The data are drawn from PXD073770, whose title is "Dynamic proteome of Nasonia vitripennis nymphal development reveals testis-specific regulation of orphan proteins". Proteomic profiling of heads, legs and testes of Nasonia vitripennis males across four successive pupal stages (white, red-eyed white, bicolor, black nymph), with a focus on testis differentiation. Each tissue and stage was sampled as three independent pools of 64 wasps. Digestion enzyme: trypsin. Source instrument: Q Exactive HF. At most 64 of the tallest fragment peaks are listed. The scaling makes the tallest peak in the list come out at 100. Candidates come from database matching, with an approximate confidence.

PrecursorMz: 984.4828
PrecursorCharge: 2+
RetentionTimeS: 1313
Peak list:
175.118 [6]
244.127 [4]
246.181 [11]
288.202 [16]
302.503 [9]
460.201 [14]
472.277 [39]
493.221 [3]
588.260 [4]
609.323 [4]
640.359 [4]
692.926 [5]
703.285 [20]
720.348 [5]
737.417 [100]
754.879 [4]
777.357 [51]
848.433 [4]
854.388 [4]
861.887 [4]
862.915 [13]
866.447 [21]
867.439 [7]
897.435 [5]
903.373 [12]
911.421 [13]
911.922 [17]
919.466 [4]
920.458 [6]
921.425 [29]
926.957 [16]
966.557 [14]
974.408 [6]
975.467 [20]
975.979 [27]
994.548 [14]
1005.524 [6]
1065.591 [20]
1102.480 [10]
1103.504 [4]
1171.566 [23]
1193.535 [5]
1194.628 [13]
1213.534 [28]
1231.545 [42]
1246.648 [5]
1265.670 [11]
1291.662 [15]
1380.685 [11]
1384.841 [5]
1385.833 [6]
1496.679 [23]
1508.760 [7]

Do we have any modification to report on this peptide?
No, none.

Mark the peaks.
y7 at 737.42, b11 at 1231.55, y4 at 472.28, b11-18 at 1213.53, precursor-17^2 at 975.98, b14 at 1496.68, y8 at 866.45, y10 at 1065.59, precursor-18^2 at 975.47, b6 at 703.29, b17^2+i at 911.92, y17^2 at 926.96, b4 at 460.20, y9 at 994.55, y16^2 at 862.92, b17^2 at 911.42, y11 at 1194.63, b8 at 903.37, y12 at 1265.67, y2 at 246.18, y13 at 1380.69, b10 at 1102.48, y14 at 1508.76, b9 at 974.41, y6 at 640.36, y16-17^2 at 854.39, y8-18 at 848.43, b5 at 588.26, b16^2 at 861.89, b2 at 244.13, y14^2 at 754.88

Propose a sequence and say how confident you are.
DKTDQDAEAKEPPAPEVK (0.99)

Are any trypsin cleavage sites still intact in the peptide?
It contains 2, located after K2 and K10.

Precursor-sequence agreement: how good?
The m/z should be 984.4815 in theory, so the error is +1.4 ppm.

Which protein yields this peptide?
97 kDa heat shock protein (A0A7M7H8Q3), residues 530 to 547.

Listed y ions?
y2, y4, y6, y7, y8, y9, y10, y11, y12, y13, y14, y16 and y17.